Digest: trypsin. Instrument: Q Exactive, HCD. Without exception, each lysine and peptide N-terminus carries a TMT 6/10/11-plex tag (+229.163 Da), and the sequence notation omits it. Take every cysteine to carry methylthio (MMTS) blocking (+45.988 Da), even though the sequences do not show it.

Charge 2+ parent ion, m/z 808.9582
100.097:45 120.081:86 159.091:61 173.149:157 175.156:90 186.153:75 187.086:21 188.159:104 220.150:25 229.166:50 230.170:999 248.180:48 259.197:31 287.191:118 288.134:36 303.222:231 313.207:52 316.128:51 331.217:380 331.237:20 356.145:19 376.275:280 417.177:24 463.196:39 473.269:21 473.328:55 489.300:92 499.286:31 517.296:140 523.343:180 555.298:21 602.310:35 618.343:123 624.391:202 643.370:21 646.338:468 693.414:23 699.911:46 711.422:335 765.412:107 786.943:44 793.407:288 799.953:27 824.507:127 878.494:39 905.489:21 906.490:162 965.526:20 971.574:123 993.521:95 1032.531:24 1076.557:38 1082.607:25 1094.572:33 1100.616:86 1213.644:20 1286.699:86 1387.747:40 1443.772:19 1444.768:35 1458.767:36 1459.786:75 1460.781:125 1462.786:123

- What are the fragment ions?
  y1 +K at 376.28, y2 +F at 523.34, y3 +T at 624.39, y4 +S at 711.42, y5 +L at 824.51, y6 +F at 971.57, y7 +E at 1100.62, y8 +W at 1286.70, b1 +T at 331.22, b2 +W at 517.30, b3 +E at 646.34, b4 +F at 793.41, b5 +L at 906.49, b6 +S at 993.52, b7 +T at 1094.57, y4-H2O at 693.41, y7-H2O at 1082.61, b2-H2O at 499.29, b7-H2O at 1076.56, a1 at 303.22, a2 at 489.30, a3 at 618.34, a4 at 765.41, a5 at 878.49, a6 at 965.53, p-H2O(2+) at 799.95, internal-WE-CO at 288.13, internal-WE at 316.13, internal-WEF at 463.20, imm F at 120.08, imm W at 159.09, whole tag at 230.17

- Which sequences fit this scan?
  TWEFLSTFK
Confidence: high, 99%
Next best: none

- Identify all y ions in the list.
  y1, y2, y3, y4, y5, y6, y7 and y8.

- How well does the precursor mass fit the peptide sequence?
  Compared with the calculated m/z (808.9581), the error amounts to +0.2 ppm.

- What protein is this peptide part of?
  Serpin B6 (SERPINB6, A0A5F9DGV9), residues 328 to 336.

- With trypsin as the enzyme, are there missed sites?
  Missed cleavages: none.